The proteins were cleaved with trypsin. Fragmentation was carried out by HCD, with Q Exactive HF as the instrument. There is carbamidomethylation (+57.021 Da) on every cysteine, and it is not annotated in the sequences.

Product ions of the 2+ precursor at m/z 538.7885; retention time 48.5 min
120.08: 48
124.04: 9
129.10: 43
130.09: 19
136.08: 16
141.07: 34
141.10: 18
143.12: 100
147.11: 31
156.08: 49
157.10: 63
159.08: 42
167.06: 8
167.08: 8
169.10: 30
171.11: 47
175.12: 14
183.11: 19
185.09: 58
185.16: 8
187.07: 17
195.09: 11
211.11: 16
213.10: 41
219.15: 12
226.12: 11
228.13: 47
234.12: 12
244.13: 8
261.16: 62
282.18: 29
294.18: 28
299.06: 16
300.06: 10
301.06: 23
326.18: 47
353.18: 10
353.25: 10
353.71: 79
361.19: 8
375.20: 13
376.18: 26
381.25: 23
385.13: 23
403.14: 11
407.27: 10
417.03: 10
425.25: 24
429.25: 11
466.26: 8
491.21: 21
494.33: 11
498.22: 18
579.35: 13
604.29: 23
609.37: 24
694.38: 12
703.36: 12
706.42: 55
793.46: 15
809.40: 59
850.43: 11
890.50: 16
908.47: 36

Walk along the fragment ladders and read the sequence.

With a charge of 2+, the precursor at m/z 538.7885 amounts to 1075.562 Da as a neutral molecule.

We read the y series from the C-terminus, starting from water plus a proton (19.018):
y1 156.08: +137.06 = H
y2 213.10: +57.02 = G
y3 326.18: +113.08 = L/I
y4 425.25: +99.07 = V
y6 609.37: +184.12 = a gap, perhaps A + L/I
y7 706.42: +97.05 = P
y8 793.46: +87.04 = S
y9 890.50: +97.04 = P
From the last y ion up to MH+: 186.07 = a gap, perhaps W, or A + D, or E + G

So far the sequence reads [186.07]PSP[184.12]VLGH, with masses in place of the unread parts. L = Leu or Ile.

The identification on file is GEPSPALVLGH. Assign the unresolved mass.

GE weighs 186.064, for the gap of 186.07.
AL weighs 184.121, for the gap of 184.12.
The peptide's calculated mass is 1075.566 Da.

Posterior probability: 99%
Ion assignments:
  156.08 y1
  213.10 y2
  326.18 y3
  425.25 y4
  609.37 y6
  706.42 y7
  353.71 y7^2+
  793.46 y8
  890.50 y9
  187.07 b2
  195.09 y2-18
  159.08 a2
  282.18 int PAL
  353.18 int PSPA
  381.25 int PALV
  466.26 int PSPAL
  494.33 int PALVL